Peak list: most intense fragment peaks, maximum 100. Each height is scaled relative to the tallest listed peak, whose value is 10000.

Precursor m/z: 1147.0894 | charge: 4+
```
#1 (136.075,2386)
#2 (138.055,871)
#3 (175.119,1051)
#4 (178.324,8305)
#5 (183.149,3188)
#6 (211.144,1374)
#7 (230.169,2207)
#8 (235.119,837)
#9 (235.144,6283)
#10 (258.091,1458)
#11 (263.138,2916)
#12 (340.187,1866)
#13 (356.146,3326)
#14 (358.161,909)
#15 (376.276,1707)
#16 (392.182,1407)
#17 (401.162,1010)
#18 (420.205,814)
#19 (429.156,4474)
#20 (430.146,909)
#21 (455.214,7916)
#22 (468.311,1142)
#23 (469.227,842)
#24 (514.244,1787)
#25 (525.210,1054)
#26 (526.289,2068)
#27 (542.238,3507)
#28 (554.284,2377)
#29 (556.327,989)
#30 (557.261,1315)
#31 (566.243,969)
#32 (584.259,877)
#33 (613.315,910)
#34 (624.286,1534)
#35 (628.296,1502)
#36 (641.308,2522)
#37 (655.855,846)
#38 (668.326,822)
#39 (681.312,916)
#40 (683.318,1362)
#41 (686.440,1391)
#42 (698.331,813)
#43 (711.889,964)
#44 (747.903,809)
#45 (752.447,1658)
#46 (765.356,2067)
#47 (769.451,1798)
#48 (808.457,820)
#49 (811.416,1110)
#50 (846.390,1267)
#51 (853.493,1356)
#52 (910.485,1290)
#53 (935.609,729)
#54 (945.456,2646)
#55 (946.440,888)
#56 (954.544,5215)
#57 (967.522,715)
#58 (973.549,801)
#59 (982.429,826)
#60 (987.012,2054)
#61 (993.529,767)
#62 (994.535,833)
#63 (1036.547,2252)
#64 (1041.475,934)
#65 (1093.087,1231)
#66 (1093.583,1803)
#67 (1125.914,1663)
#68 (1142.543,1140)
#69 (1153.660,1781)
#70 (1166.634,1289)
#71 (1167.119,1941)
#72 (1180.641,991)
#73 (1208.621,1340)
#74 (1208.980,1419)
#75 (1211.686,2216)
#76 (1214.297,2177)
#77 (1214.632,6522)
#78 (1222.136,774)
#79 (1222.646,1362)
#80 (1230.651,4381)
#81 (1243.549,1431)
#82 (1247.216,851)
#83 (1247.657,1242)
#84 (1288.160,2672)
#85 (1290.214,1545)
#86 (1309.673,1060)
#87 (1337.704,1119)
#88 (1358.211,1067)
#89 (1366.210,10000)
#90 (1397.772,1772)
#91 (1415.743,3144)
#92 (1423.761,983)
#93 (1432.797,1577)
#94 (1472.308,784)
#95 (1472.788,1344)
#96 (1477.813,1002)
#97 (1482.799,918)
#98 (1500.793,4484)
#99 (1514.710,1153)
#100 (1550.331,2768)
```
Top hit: YVEPIEDVPC(cam)GNIVGLVGVDQFLVK(tmt)TGTITTFEHAHNMR
Probability correct: 99%
Elemental formula: C202[13C]4H323N52[15N]O61S2
Monoisotopic mass: 4584.3348 Da
Precursor error: -1.4 ppm
Intensity explained: 54%
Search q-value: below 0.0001
Species: Homo sapiens
Observed mass: 4584.328 Da
Peaks accounted for: 136.075 (imm. Y), 175.119 (y1), 230.169 (whole tag), 235.144 (a2), 263.138 (b2), 340.187 (int(EPI)), 358.161 (int(IED)), 392.182 (b3), 420.205 (y3), 429.156 (int(PC(cam)GN)), 455.214 (int(PIED)), 469.227 (int(EPIE)), 542.238 (int(PC(cam)GNI)), 554.284 (int(PIEDV)), 557.261 (y4), 628.296 (y5), 641.308 (int(PC(cam)GNIV)), 765.356 (y6), 846.390 (b7), 945.456 (b8), 987.012 (y15^2), 1036.547 (y16^2), 1041.475 (y8), 1093.087 (y17^2), 1093.583 (y17^2 13C), 1166.634 (y18^2), 1214.297 (y31^3), 1214.632 (y31^3 13C), 1222.136 (y19-NH3^2), 1222.646 (y19-NH3^2 13C), 1230.651 (y19^2), 1243.549 (y10), 1288.160 (y20^2), 1337.704 (y21^2), 1366.210 (y22^2), 1415.743 (y23^2), 1472.308 (y24^2), 1500.793 (y25^2), 1514.710 (y13), 1550.331 (y26^2)

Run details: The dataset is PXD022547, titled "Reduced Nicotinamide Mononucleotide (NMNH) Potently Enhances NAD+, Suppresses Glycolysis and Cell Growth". Source organism: Homo sapiens. Conditions of this sample: material: cultured cells. Peptides were generated by digestion with trypsin. Fragment spectra were generated by HCD and measured on Orbitrap Fusion Lumos.